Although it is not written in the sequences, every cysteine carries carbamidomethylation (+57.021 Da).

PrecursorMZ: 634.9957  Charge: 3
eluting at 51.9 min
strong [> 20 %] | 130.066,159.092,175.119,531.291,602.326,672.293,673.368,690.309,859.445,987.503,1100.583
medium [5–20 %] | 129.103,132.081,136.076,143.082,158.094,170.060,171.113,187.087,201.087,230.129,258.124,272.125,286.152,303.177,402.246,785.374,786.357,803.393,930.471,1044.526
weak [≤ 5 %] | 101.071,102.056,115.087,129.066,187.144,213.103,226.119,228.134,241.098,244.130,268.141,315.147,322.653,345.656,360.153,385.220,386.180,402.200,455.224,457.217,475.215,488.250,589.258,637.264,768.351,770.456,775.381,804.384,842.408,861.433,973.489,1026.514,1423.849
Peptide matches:
#1 SDKGSNTLLGAWAAEVQR	99%
PTMs: none | Chemical formula: C81H131N25O28 | Precursor mass error: +3.0 ppm | Explained intensity: 86% | Bond coverage: 13 of 17 | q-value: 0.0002 | From protein: 5'-nucleotidase (TPE_0395, S6A2R0) | Protein positions: 396-413 | Observed mass: 1901.965 Da | Order not shown by the fragments: S1-S5
Explained peaks: 101.071 [immonium Q]; 102.056 [immonium E]; 115.087 [internal AA-CO]; 129.066 [internal GA]; 143.082 [internal AA]; 158.094 [y(1)-NH3]; 159.092 [immonium W]; 171.113 [internal LG]; 175.119 [y(1)]; 201.087 [internal AE]; 228.134 [internal VQ]; 230.129 [internal AW-CO]; 244.130 [internal DK]; 258.124 [internal AW]; 272.125 [internal AAE]; 286.152 [y(2)-NH3]; 303.177 [y(2)]; 315.147 [internal GAW]; 345.656 [b(7)++]; 360.153 [internal GSNT]; 385.220 [y(3)-NH3]; 386.180 [internal GAWA]; 402.200 [b(8)++]; 402.246 [y(3)]; 475.215 [b(5)]; 531.291 [y(4)]; 589.258 [b(6)]; 602.326 [y(5)]; 672.293 [b(7)-H2O]; 673.368 [y(6)]; 690.309 [b(7)]; 785.374 [b(8)-H2O]; 786.357 [b(8)-NH3]; 803.393 [b(8)]; 842.408 [y(7)-NH3]; 859.445 [y(7)]; 930.471 [y(8)]; 973.489 [b(10)]; 987.503 [y(9)]; 1026.514 [b(11)-H2O]; 1044.526 [b(11)]; 1100.583 [y(10)]

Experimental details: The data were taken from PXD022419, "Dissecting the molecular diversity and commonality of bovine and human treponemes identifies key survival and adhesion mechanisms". Protease used: trypsin. The spectra were recorded on Q Exactive.